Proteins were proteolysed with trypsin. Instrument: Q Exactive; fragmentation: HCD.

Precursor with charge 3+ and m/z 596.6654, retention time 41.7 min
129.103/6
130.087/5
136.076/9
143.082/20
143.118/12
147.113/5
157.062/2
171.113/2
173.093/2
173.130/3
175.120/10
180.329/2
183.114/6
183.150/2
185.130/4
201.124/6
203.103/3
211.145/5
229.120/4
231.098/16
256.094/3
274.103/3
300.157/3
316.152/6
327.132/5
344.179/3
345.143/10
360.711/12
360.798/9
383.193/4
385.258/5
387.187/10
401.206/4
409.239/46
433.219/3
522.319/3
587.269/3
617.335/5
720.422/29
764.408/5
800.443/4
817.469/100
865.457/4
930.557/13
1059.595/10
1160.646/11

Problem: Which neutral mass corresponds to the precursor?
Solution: The calculation (m/z − 1.00728) × 3 returns 1786.974 Da.

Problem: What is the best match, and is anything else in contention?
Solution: AASDIAVTELPPTHPIR
Estimated probability: 99%
Competing matches: nothing close

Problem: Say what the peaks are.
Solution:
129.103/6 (none)
130.087/5 (none)
136.076/9 (none)
143.082/20 (b2)
143.118/12 (int(AV-CO))
147.113/5 (none)
157.062/2 (none)
171.113/2 (int(AV))
173.093/2 (none)
173.130/3 (int(VT-CO))
175.120/10 (y1)
180.329/2 (none)
183.114/6 (int(VT-H2O))
183.150/2 (int(LP-CO))
185.130/4 (int(IA))
201.124/6 (int(VT))
203.103/3 (int(TE-CO))
211.145/5 (int(LP))
229.120/4 (int(DI))
231.098/16 (int(TE))
256.094/3 (int(ASD-H2O))
274.103/3 (int(ASD))
300.157/3 (int(DIA))
316.152/6 (int(SDI))
327.132/5 (b4-H2O)
344.179/3 (none)
345.143/10 (b4)
360.711/12 (y6++)
360.798/9 (none)
383.193/4 (none)
385.258/5 (y3)
387.187/10 (int(ASDI))
401.206/4 (int(AVTE))
409.239/46 (y7++)
433.219/3 (int(PPTH))
522.319/3 (y4)
587.269/3 (none)
617.335/5 (none)
720.422/29 (y6)
764.408/5 (none)
800.443/4 (y7-NH3)
817.469/100 (y7)
865.457/4 (none)
930.557/13 (y8)
1059.595/10 (y9)
1160.646/11 (y10)